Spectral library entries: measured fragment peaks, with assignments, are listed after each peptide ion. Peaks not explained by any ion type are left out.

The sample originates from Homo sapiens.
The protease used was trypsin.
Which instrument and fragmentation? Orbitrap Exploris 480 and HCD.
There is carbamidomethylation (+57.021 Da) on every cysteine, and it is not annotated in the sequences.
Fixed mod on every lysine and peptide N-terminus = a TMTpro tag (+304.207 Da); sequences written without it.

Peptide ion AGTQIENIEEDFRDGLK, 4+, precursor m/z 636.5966
```text
120.081=225 (imm F)
215.139=60 (IE-CO internal)
226.082=55 (EN-H2O internal)
243.134=90 (IE internal)
244.093=66 (EN internal)
305.215=276 (tag ion)
348.257=56 (a1+)
376.252=420 (b1+)
433.273=182 (b2+)
451.320=999 (y1+)
506.325=58 (a3+)
516.310=219 (b3-H2O+)
520.315=280 (y6++)
534.321=315 (b3+)
577.827=49 (y7++)
621.426=58 (y3+)
634.385=115 (a4+)
642.351=85 (y8++)
644.369=83 (b4-H2O+)
662.380=917 (b4+)
706.871=260 (y9++)
736.452=52 (y4+)
763.413=96 (y10++)
775.463=100 (b5+)
820.434=115 (y11++)
876.446=47 (y12-NH3++)
884.956=80 (y12++)
904.504=82 (b6+)
1018.546=52 (b7+)
```
Probability: 99%